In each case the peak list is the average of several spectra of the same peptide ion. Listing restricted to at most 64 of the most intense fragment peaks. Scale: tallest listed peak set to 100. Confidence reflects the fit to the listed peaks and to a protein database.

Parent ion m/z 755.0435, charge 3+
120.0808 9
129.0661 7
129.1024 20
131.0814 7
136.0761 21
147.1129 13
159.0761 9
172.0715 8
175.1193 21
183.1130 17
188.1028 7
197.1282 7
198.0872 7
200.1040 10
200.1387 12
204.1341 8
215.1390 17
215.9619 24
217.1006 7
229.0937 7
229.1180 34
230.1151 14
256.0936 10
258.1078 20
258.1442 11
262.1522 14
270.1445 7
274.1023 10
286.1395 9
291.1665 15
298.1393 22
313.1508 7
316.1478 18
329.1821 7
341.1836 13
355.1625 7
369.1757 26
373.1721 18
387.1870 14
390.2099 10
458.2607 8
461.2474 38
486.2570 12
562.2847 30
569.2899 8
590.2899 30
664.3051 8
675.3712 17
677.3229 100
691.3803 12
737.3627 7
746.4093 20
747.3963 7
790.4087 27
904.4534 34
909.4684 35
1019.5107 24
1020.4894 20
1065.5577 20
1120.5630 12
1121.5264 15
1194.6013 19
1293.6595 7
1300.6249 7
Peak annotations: y1 +R (175.1193), y2 +S (262.1522), y3 +Q (390.2099), y4 +A (461.2474), y5 +E (590.2899), y6 +S (677.3229), y7 +L (790.4087), y8 +N (904.4534), y9 +T(+14.02) (1019.5107), y10 +T (1120.5630), b2 +LD (229.1180), b3 +S (316.1478), b4 +A (387.1870), b5 +V (486.2570), b3-18 (298.1393), b4-18 (369.1757), b6-18 (569.2899), a5 (458.2607), internal SA-28 (131.0814), internal SA (159.0761), internal AQ (200.1040), internal NN (229.0937), internal T(+14.02)N (230.1151), internal DSA-18 (256.0936), internal SAV (258.1442), internal DSA (274.1023), internal TNL (329.1821), internal DSAV (373.1721)
Call: LDSAVTNLNNTTT(+14.02)NLSEAQSR [99%]
PTMs: methylation on T13
Monoisotopic mass: 2262.1088 Da
Organism: Escherichia coli

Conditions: The sample was taken from Escherichia coli. The spectra were recorded with HCD fragmentation.